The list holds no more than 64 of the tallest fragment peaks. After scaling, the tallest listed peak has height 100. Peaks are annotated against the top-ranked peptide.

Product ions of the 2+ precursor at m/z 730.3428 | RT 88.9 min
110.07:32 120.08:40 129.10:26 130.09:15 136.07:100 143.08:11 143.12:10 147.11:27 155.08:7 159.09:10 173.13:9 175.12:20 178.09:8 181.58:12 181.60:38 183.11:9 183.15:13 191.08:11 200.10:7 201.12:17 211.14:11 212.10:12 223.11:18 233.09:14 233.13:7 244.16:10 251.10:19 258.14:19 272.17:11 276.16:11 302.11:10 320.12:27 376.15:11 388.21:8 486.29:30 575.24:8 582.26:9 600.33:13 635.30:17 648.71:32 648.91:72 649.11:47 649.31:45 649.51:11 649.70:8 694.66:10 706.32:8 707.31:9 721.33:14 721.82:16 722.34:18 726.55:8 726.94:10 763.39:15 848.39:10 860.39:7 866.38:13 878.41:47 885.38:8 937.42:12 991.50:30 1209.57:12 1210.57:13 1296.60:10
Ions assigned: y1-H2O 129.10, y1-NH3 130.09, immonium Y 136.07, y1 147.11, a2 223.11, b2-H2O 233.09, b2 251.10, y2-H2O 258.14, b3-H2O 320.12, y4 486.29, b5 582.26, y5 600.33, precursor-H2O²⁺ 721.33, precursor-NH3²⁺ 721.82, y6 763.39, y7 878.41, y8 991.50, y10 1209.57, y10+i 1210.57, y11 1296.60
ID: YSSMIDYNPLEK (confidence 0.99)
Modified residues: none
Elemental formula: C65H98N14O22S
Precursor error: +0.7 ppm
Matched intensity: 40%
Backbone bonds with an ion: 8 of 11
Taxon: Homo sapiens
Observed mass: 1458.671 Da

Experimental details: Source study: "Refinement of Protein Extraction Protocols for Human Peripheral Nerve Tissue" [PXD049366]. Sample source (organism): Homo sapiens. Conditions of this sample: material: sural nerve tissue, fresh frozen; extract: RIPA buffer then 8 M urea, Bullet Blender; dose: 10000 µg tissue. Protein cleavage by trypsin. Acquired on Orbitrap Eclipse with HCD.